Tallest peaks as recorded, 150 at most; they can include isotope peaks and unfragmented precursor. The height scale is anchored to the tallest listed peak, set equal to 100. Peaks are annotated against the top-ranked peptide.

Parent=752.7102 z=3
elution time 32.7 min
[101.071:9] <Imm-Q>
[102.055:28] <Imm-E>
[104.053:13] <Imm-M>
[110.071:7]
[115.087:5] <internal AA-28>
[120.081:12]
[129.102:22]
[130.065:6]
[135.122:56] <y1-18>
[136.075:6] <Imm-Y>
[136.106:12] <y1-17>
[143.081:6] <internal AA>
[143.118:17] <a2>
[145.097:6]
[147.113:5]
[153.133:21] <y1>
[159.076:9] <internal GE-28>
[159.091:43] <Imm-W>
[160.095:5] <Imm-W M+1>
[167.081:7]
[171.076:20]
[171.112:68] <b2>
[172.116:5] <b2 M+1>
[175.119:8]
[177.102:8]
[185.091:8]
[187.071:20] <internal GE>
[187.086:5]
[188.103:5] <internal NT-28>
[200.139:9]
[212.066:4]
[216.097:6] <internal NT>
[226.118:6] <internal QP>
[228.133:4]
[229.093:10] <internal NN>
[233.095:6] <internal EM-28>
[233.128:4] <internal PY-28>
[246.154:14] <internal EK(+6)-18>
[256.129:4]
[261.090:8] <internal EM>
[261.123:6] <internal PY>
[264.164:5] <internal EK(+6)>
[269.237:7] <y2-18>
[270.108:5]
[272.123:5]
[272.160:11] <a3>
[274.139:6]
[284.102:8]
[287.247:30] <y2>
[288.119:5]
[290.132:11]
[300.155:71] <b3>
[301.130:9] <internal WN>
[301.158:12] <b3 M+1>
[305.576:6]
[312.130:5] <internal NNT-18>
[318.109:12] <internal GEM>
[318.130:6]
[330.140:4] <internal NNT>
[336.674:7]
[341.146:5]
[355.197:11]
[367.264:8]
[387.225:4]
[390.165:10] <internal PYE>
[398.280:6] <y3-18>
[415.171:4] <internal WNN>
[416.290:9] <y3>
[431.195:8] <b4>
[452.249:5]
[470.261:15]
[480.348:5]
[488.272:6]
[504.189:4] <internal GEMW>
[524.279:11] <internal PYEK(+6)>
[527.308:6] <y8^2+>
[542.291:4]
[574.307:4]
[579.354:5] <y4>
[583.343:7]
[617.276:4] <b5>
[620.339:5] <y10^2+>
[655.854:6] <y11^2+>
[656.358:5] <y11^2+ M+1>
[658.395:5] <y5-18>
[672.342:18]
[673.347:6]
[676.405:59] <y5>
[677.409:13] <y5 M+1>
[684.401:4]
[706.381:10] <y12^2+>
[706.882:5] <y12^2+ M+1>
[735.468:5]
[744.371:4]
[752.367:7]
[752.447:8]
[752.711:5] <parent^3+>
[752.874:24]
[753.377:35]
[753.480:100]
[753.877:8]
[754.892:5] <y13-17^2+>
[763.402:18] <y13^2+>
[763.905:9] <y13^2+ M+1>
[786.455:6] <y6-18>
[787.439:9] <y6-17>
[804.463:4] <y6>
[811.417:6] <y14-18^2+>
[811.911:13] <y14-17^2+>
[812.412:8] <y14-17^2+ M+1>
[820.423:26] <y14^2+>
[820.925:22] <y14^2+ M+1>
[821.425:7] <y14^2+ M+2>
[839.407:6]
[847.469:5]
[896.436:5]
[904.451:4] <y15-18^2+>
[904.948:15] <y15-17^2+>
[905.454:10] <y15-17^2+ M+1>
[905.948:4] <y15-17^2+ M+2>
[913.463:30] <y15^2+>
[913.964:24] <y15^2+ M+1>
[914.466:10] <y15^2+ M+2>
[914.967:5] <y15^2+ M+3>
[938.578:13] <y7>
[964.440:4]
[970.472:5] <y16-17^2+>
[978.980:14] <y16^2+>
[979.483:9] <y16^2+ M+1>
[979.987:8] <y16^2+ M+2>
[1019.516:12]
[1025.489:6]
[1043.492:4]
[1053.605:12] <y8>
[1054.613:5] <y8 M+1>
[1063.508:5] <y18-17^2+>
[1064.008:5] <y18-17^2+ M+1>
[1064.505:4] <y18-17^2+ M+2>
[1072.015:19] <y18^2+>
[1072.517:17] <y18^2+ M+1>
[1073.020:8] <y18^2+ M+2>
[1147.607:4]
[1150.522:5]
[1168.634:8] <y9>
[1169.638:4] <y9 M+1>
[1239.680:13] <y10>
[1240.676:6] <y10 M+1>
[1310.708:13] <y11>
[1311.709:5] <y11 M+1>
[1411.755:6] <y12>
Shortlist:
1. LGEMWNNTAADDK(+6)QPYEK(+6)K(+6)	0.99
Precursor error: +2.7 ppm; Organism: Mus musculus; Residues whose order the peaks leave open: none

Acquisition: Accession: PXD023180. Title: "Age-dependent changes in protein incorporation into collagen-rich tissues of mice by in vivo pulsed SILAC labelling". The biological material was derived from Mus musculus. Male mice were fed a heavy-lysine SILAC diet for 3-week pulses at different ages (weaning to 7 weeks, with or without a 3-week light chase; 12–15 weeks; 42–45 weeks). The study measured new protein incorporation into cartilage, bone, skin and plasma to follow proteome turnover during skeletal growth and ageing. Recorded for this sample: treatment: pulsed SILAC heavy lysine diet. The digest was prepared with trypsin. Fragmentation was done with HCD.